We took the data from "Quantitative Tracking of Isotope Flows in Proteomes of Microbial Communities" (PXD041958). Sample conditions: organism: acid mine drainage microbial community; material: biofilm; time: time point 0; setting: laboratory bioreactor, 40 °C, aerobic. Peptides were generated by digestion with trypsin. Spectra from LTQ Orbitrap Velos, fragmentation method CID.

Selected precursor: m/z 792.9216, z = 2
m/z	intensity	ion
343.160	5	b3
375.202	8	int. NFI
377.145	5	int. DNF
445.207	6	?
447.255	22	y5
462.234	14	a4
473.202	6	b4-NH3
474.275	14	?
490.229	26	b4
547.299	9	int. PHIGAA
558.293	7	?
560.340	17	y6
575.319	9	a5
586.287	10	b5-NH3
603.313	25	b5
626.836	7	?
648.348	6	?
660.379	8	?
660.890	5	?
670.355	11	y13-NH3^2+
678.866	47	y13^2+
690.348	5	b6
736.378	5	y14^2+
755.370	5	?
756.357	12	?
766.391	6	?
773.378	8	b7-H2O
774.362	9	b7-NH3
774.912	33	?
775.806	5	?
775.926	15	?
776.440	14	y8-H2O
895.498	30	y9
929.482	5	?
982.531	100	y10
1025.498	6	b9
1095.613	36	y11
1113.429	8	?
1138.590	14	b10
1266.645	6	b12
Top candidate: LDNFISTPHIGAATK
Assignment confidence: 0.99
Matched intensity: 76%
Backbone bonds with an ion: 9 of 14
Measured neutral mass: 1583.829 Da
Residues whose order the peaks leave open: T7-H9, G11-A12, A13-K15